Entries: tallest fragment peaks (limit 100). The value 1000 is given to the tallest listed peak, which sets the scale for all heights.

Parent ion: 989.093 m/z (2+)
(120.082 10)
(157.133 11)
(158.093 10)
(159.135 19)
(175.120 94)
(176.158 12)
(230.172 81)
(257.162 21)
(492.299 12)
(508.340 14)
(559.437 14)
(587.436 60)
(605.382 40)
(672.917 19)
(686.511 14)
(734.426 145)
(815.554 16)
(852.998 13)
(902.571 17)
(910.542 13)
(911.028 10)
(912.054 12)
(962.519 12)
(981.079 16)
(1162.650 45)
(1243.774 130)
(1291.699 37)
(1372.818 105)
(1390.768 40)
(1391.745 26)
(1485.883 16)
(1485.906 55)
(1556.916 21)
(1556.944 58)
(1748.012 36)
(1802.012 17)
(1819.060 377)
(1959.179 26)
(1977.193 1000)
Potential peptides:
1. [TMT6plex]-K[TMT6plex]VESLLDELAFVR [0.99]
Modifications: a TMT 6/10/11-plex tag on the N-terminus and a TMT 6/10/11-plex tag on K1 | Formula: C85[13C]8H155N19[15N]2O25 | Calculated monoisotopic mass: 1976.1712 Da | Cleavages seen: 9 of 12 | Protein's organism: Mus musculus | Neutral mass: 1976.171 Da | Order not fixed by the main ion series: L5-D7, F11-V12
Peak assignments:
precursor	1977.19
y(6)	734.43
b(7)	1243.77
b(8)	1372.82
y(1)	175.12
cleaved tag	230.17
b(1)	587.44
b(10)	1556.94
b(9)	1485.91
y(10)	1162.65
y(5)	605.38
y(12)	1390.77
y(11)	1291.70
y(2)-17	257.16
b(4)	902.57
b(3)	815.55
a(1)	559.44
y(4)	492.30
Imm-F	120.08
y(1)-17	158.09

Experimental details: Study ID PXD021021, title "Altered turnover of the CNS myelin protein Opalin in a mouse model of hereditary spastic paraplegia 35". Organism: Mus musculus. Enzyme: trypsin. Analysis was carried out on LTQ Orbitrap Velos. Peaks come from MaxQuant's processed lists, in which most multiply charged fragments are given as 1+.